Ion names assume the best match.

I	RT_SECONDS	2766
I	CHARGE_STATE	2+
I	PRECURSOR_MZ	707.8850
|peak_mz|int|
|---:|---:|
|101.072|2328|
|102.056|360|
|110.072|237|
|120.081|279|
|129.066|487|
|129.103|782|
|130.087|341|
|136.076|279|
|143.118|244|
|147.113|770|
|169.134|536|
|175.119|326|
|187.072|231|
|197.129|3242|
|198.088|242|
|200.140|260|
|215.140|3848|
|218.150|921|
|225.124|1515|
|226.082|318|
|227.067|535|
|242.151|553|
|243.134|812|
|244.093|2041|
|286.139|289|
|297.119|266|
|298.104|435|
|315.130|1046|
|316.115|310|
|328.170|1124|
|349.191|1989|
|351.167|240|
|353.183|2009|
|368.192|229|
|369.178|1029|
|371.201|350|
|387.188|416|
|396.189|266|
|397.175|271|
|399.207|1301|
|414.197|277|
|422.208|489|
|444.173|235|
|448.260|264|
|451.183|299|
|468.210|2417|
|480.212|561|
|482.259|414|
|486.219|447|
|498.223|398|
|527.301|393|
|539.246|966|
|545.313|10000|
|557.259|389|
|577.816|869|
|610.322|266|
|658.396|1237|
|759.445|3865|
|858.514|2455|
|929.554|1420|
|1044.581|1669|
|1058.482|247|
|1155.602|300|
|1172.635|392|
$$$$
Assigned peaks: {"147.113": "y1", "218.150": "y2", "349.191": "y3", "448.260": "y4", "545.313": "y5", "658.396": "y6", "759.445": "y7", "858.514": "y8", "929.554": "y9", "1044.581": "y10", "1172.635": "y11", "243.134": "b2", "486.219": "b4", "557.259": "b5", "129.103": "y1-H2O", "130.087": "y1-NH3", "200.140": "y2-H2O", "1155.602": "y11-NH3", "577.816": "y11-H2O(2+)", "225.124": "b2-H2O", "353.183": "b3-H2O", "468.210": "b4-H2O", "539.246": "b5-H2O", "102.056": "a1", "215.140": "a2", "169.134": "int. PV-CO", "187.072": "int. DA", "197.129": "int. PV", "242.151": "int. IQ", "244.093": "int. QD", "286.139": "int. DAV", "315.130": "int. QDA", "328.170": "int. PVM", "387.188": "int. DAVT", "399.207": "int. PVMA", "414.197": "int. QDAV", "101.072": "imm(Q)"}
Ranked matches:
- EIQDAVTIPVMAK (prob. 99%)
Modified residues: none
Chemical formula: C62H107N15O20S
Calculated mass: 1413.7538 Da
Organism: Gibberella zeae
Precursor neutral mass: 1413.755 Da

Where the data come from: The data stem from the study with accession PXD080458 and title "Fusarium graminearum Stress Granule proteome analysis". This sample is of Fusarium graminearum origin. Experimental condition: extract: stress granule-enriched fraction. Proteins were subjected to digestion with trypsin. MS instrument: Q Exactive.